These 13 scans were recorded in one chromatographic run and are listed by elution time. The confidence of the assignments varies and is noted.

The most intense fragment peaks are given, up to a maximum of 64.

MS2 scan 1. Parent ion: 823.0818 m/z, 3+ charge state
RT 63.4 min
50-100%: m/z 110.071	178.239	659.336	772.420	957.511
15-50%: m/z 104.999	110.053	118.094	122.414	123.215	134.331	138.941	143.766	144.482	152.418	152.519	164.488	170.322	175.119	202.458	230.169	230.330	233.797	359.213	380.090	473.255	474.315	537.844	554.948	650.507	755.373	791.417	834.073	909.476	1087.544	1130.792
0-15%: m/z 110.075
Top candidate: [+229.1629]-ENWLHSQQQEAEQQAALAR as its M+1 isotope
Certainty: probable
Chemical formula: C102[13C]4H165N32[15N]O35 | Share of listed intensity explained: 43%
Assignments:
175.119	y1
957.511	y9
359.213	b1
473.255	b2
659.336	b3
772.420	b4
909.476	b5
755.373	b10(2+)
110.071	immonium H
230.169	whole tag

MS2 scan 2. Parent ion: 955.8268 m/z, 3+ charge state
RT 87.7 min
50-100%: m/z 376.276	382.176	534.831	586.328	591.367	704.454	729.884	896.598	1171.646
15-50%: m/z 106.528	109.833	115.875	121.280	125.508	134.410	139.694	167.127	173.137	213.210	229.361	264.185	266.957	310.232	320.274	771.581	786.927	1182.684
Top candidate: [+229.1629]-RAELVC[+57.0215]VNSAEISEN[+0.9840]GSDLSQK[+229.1629]
Certainty: possible
Assignments:
376.276	y1
591.367	y3
704.454	y4
1171.646	b8
586.328	b8(2+)
729.884	b11(2+)

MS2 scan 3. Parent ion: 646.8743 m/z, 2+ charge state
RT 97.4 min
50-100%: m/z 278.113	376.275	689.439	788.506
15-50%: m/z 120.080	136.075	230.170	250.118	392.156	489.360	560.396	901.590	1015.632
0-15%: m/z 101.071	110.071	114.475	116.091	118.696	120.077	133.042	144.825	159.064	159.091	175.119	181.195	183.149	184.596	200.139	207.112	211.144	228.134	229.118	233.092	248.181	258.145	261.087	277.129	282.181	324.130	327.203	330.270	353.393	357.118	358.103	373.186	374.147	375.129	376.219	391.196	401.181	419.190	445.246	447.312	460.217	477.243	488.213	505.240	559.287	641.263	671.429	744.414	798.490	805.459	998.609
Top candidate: NYNLVEALK[+229.1629]
Certainty: confident
Chemical formula: C56[13C]4H98N13[15N]O17 | Share of listed intensity explained: 80%
Assignments:
376.275	y1
489.360	y2
560.396	y3
689.439	y4
788.506	y5
901.590	y6
1015.632	y7
278.113	b2
392.156	b3
505.240	b4
671.429	y4-18
998.609	y7-17
261.087	b2-17
374.147	b3-18
375.129	b3-17
488.213	b4-17
250.118	a2
477.243	a4
200.139	int(NL-28)
228.134	int(NL)
229.118	int(VE)
327.203	int(NLV)
391.196	int(YNL)
136.075	immonium Y
230.170	whole tag

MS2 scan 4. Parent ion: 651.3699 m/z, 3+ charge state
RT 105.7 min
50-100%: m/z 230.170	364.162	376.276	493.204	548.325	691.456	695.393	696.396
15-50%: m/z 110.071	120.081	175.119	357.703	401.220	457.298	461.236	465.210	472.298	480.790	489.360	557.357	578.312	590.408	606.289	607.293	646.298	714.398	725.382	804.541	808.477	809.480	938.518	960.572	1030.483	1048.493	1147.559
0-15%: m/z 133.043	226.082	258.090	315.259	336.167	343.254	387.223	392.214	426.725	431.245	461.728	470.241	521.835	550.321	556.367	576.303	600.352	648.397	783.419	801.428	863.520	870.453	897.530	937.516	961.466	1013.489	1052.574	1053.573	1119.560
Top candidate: [+229.1629]-LEQNSC[+57.0215]SVITTLK[+229.1629] as its M+1 isotope
Certainty: confident
Chemical formula: C78[13C]8H149N19[15N]2O27S | Share of listed intensity explained: 36%
Assignments:
376.276	y1
489.360	y2
590.408	y3
691.456	y4
804.541	y5
343.254	b1
472.298	b2
600.352	b3
714.398	b4
801.428	b5
961.466	b6
1048.493	b7
1147.559	b8
783.419	b5-18
1030.483	b7-18
315.259	a1
1119.560	a8
133.043	immonium C(cam)
230.170	whole tag

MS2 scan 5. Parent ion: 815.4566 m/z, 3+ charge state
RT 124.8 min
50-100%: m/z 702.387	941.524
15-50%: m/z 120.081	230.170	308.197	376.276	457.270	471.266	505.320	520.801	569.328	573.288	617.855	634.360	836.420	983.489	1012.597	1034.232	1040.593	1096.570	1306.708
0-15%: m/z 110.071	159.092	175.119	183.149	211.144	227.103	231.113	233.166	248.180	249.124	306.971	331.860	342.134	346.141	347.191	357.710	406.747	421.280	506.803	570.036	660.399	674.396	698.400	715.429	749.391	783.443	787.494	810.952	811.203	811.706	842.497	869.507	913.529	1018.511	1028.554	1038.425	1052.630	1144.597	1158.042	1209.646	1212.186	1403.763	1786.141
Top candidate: [+229.1629]-RETVPEVPPLLFSDEEK[+229.1629] as its M+1 isotope
Certainty: confident
Chemical formula: C105[13C]8H181N23[15N]2O34 | Share of listed intensity explained: 72%
Assignments:
376.276	y1
505.320	y2
634.360	y3
749.391	y4
836.420	y5
983.489	y6
1096.570	y7
1209.646	y8
1306.708	y9
1403.763	y10
702.387	y10(2+)
715.429	b4
406.747	b5(2+)
941.524	b6
471.266	b6(2+)
1040.593	b7
520.801	b7(2+)
569.328	b8(2+)
617.855	b9(2+)
674.396	b10(2+)
698.400	b4-17
913.529	a6
1012.597	a7
183.149	int(PL-28)
211.144	int(PL)
227.103	int(PE)
308.197	int(PPL)
421.280	int(PPLL)
120.081	immonium F
230.170	whole tag

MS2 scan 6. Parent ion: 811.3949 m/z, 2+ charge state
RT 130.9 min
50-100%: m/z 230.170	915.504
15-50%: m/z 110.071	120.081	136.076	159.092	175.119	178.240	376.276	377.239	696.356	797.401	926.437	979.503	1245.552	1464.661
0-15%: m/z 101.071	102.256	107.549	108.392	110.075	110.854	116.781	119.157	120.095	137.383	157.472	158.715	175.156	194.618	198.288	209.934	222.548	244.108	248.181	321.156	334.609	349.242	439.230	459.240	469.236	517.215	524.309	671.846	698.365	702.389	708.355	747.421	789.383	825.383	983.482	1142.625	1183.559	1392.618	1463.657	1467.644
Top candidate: [+229.1629]-FFGN[+0.9840]TWAETYR
Certainty: confident
Chemical formula: C74[13C]4H105N16[15N]O21 | Share of listed intensity explained: 43%
Assignments:
175.119	y1
439.230	y3
825.383	y6
926.437	y7
1245.552	y10
377.239	b1
524.309	b2
696.356	b4
797.401	b5
983.482	b6
1183.559	b8
321.156	y2-17
349.242	a1
120.081	immonium F
136.076	immonium Y
159.092	immonium W
230.170	whole tag

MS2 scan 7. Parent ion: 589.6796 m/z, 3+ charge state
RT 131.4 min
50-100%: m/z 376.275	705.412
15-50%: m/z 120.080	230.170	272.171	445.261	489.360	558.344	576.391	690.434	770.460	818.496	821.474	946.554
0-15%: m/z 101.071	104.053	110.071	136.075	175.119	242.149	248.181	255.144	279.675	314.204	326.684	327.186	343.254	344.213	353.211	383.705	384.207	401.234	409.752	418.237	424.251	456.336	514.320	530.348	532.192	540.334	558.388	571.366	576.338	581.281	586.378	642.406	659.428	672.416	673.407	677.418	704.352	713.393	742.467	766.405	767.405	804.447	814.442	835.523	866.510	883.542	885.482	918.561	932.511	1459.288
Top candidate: [+229.1629]-NTLFLQMNSLK[+229.1629]
Certainty: likely
Assignments:
376.275	y1
489.360	y2
576.391	y3
690.434	y4
821.474	y5
344.213	b1
445.261	b2
558.344	b3
705.412	b4
818.496	b5
946.554	b6
673.407	y4-17
804.447	y5-17
932.511	y6-17
540.334	b3-18
530.348	a3
677.418	a4
918.561	a6
242.149	int(LQ)
101.071	immonium Q
104.053	immonium M
120.080	immonium F
230.170	whole tag

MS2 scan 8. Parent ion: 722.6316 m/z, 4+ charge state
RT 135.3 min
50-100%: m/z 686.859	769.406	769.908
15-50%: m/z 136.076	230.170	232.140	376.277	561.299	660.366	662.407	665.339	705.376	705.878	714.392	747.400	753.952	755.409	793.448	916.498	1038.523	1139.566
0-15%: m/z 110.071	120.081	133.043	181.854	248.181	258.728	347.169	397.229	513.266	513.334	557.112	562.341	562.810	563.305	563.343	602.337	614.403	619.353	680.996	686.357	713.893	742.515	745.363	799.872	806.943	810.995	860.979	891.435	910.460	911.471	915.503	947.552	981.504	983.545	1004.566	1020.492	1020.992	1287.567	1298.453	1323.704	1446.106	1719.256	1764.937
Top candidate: [+229.1629]-YVAVMPPHIGDQPLTGAYSVTLDGR as its M+1 isotope
Certainty: confident
Chemical formula: C127[13C]4H205N32[15N]O38S | Share of listed intensity explained: 55%
Assignments:
232.140	y2
347.169	y3
561.299	y5
660.366	y6
747.400	y7
910.460	y8
981.504	y9
1038.523	y10
1139.566	y11
563.343	b3
662.407	b4
793.448	b5
562.810	b8(2+)
619.353	b9(2+)
705.376	b11(2+)
769.406	b12(2+)
110.071	immonium H
136.076	immonium Y
230.170	whole tag
705.878	b11(2+) isotope
769.908	b12(2+) isotope
911.471	y8 isotope

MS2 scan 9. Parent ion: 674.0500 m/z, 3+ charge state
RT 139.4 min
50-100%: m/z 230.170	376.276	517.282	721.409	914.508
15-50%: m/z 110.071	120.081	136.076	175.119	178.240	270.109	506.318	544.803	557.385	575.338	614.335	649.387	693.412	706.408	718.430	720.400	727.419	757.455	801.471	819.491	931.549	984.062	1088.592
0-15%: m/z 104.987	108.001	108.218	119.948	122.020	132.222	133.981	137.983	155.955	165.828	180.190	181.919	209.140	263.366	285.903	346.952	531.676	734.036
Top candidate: [+229.1629]-YLSQPLPGDLGSWK[+229.1629] as its M+1 isotope
Certainty: confident
Chemical formula: C89[13C]8H149N19[15N]2O25 | Share of listed intensity explained: 45%
Assignments:
376.276	y1
649.387	y3
706.408	y4
819.491	y5
1088.592	y8
544.803	y8(2+)
506.318	b2
721.409	b4
931.549	b6
575.338	b3-18
693.412	a4
270.109	int(PGD)
136.076	immonium Y
230.170	whole tag

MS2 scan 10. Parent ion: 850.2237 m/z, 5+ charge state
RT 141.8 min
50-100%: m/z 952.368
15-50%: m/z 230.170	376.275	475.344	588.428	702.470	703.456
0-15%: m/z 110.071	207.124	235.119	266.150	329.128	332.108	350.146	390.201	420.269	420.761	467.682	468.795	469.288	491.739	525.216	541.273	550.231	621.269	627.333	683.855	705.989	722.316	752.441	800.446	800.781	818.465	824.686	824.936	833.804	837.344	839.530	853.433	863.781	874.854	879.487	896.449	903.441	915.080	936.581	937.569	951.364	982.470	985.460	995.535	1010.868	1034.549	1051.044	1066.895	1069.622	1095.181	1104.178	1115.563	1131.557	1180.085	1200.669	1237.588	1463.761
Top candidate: [+229.1629]-C[+57.0215]C[+57.0215]ATDDPPAC[+57.0215]YAHVFDEFK[+229.1629]PLVEEPHNLVK[+229.1629] as its M+1 isotope
Certainty: unlikely
Other candidates: [+229.1629]-C[+57.0215]C[+57.0215]ATDDPPAC[+57.0215]YAHVFDEFK[+229.1629]PLVEEPHN[+0.9840]LVK[+229.1629] (unlikely)
Assignments, taking the likeliest candidate:
376.275	y1
475.344	y2
588.428	y3
702.470	y4
839.530	y5
420.269	y5(2+)
936.581	y6
468.795	y6(2+)
752.441	y11(2+)
800.446	y16(3+)
390.201	b1
550.231	b2
621.269	b3
722.316	b4
837.344	b5
952.368	b6
874.854	b13(2+)
915.080	b19(3+)
1104.178	b24(3+)
207.124	int(PH-28)
235.119	int(PH)
266.150	int(PPA)
329.128	int(PAC[+57.0215])
332.108	int(TDD)
110.071	immonium H
230.170	whole tag
800.781	y16(3+) isotope

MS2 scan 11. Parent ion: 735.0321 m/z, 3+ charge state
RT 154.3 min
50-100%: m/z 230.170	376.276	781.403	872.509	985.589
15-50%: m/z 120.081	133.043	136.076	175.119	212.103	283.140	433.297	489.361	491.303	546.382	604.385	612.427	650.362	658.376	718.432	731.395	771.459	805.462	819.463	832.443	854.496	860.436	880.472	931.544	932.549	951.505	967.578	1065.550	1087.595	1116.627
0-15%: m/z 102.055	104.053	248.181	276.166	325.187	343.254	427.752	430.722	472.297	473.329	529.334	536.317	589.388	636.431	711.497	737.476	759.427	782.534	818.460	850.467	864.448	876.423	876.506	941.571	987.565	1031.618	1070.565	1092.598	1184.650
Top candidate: [+229.1629]-WLSDEC[+57.0215]TNAVM[+15.9949]NFLTR as its M+1 isotope
Certainty: possible
Assignments:
175.119	y1
276.166	y2
536.317	y4
650.362	y5
529.334	b2
731.395	b4
860.436	b5
832.443	a5
102.055	immonium E
104.053	immonium M
120.081	immonium F
133.043	immonium C(cam)
230.170	whole tag

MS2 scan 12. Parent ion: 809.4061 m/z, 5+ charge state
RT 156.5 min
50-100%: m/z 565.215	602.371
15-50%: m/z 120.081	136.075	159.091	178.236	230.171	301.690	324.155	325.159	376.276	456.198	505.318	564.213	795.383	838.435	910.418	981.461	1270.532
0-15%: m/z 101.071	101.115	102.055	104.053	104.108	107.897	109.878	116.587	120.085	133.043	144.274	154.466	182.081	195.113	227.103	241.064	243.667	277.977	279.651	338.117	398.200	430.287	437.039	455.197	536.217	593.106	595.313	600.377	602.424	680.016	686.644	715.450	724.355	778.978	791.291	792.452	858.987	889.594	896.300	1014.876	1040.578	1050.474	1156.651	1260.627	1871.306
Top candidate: [+229.1629]-MFSEADAC[+57.0215]ELWIDEK[+229.1629]EQWLNNMQIPEK[+229.1629] as its M+1 isotope
Certainty: probable
Chemical formula: C171[13C]12H280N39[15N]3O54S3 | Share of listed intensity explained: 40%
Assignments:
376.276	y1
505.318	y2
602.371	y3
301.690	y3(2+)
715.450	y4
595.313	b3
724.355	b4
795.383	b5
910.418	b6
981.461	b7
1270.532	b9
101.071	immonium Q
102.055	immonium E
104.053	immonium M
120.081	immonium F
133.043	immonium C(cam)
159.091	immonium W
230.171	whole tag

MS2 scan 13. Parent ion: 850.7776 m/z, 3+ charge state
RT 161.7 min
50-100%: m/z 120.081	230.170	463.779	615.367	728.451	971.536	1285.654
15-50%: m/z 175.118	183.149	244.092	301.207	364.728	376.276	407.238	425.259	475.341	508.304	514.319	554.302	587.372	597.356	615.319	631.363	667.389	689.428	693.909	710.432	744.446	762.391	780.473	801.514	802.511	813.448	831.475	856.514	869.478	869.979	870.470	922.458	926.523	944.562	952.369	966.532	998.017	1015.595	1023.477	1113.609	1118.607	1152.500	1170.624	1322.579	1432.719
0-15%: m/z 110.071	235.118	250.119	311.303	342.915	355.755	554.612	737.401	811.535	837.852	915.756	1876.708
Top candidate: [+229.1629]-AVGGTLQDFFN[+0.9840]GFDALLEHIR
Certainty: probable
Chemical formula: C114[13C]4H177N28[15N]O34 | Share of listed intensity explained: 51%
Assignments:
175.118	y1
425.259	y3
554.302	y4
667.389	y5
780.473	y6
966.532	y8
1113.609	y9
1170.624	y10
1285.654	y11
1432.719	y12
301.207	b1
514.319	b4
615.367	b5
728.451	b6
856.514	b7
971.536	b8
1118.607	b9
597.356	b5-18
710.432	b6-18
587.372	a5
244.092	int(QD)
110.071	immonium H
120.081	immonium F
230.170	whole tag

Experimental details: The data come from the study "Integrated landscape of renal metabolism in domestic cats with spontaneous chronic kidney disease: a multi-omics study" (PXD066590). In terms of species, the sample is from Felis catus. The sample: material: kidney medulla. Digestion protease: trypsin. Recorded on Orbitrap Fusion Lumos.